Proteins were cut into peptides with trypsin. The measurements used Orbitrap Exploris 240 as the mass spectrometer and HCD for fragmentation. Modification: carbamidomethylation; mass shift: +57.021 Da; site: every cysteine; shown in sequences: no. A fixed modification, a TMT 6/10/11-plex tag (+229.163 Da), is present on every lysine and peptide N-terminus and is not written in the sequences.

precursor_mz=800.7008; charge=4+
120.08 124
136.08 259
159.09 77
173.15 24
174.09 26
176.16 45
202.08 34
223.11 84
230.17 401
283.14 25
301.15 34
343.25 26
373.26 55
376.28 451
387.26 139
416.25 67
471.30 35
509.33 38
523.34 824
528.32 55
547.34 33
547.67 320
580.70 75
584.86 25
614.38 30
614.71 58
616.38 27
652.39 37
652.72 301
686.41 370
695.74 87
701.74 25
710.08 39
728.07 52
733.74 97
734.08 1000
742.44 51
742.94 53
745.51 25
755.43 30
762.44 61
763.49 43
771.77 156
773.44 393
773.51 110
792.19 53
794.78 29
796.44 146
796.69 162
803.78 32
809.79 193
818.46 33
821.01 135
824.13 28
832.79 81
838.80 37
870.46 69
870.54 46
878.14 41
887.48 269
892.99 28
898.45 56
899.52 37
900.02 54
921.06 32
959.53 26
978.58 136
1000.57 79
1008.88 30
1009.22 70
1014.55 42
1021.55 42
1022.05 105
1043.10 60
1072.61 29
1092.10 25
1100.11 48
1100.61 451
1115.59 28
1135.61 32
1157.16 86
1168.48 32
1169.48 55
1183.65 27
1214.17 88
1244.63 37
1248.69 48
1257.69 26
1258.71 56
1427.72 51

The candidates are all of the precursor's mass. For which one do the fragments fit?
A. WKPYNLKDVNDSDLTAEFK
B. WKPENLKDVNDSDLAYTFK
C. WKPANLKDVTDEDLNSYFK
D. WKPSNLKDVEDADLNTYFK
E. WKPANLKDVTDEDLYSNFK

C, sequence WKPANLKDVTDEDLNSYFK. A count of matched b and y ions gives 6 for A, 5 for B, 34 for C, 9 for D and 28 for E.

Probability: 99%
Annotation:
120.08: imm. F
136.08: imm. Y
159.09: imm. W
174.09: int(NS-28)
202.08: int(NS)
230.17: cleaved tag
376.28: y1
387.26: b2^2+
416.25: b1
471.30: b4^2+
509.33: b7^3+
523.34: y2
528.32: b5^2+
547.67: b8^3+
580.70: b9^3+
584.86: b6^2+
614.38: b10^3+
614.71: b10^3+ isotope
652.72: b11^3+
686.41: y3
695.74: b12^3+
734.08: b13^3+
745.51: a2
755.43: y4-18
763.49: b7^2+
771.77: b14^3+
773.44: y4
773.51: b2
796.44: parent-17^4+
796.69: parent-17^4+ isotope
809.79: b15^3+
821.01: b8^2+
838.80: b16^3+
870.46: y5-17
870.54: b9^2+
887.48: y5
921.06: b10^2+
978.58: b11^2+
1000.57: y6
1043.10: b12^2+
1092.10: b13-17^2+
1100.61: b13^2+
1115.59: y7
1157.16: b14^2+
1214.17: b15^2+
1244.63: y8
1248.69: b16-18^2+
1257.69: b16^2+